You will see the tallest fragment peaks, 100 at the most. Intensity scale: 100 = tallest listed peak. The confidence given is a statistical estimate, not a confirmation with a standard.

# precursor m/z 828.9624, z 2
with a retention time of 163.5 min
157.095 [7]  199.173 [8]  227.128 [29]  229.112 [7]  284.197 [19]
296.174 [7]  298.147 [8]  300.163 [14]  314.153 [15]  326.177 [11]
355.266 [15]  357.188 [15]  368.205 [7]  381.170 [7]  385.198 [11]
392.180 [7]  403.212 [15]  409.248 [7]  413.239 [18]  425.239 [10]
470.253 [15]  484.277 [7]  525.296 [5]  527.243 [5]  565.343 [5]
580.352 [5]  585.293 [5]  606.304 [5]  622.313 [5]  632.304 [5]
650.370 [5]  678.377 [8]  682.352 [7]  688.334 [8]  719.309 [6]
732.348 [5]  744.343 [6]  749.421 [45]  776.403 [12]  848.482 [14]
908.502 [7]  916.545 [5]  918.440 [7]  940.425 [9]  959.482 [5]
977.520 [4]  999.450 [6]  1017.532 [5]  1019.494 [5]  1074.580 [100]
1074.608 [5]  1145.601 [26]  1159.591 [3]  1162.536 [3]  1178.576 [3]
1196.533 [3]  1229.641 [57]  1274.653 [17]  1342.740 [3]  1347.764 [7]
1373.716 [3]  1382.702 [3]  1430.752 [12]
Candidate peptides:
  LLGVEAPEVPSFASLK (0.99)
Mods: none
Calculated monoisotopic mass: 1655.9134 Da
Mass error: -1.9 ppm
Matched intensity: 36%
Bond coverage: 9 of 15
Measured neutral mass: 1655.910 Da
Identified fragments: 1074.580 y10, 749.421 y7, 1145.601 y11, 284.197 b3, 1274.653 y12, 848.482 y8, 1430.752 y14, 678.377 y13-H2O++, 908.502 b9, 565.343 y5, 977.520 y9, 1373.716 y13

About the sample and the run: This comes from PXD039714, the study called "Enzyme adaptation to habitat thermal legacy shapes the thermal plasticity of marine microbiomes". Proteins were digested with trypsin. The peptides were measured on TripleTOF 5600.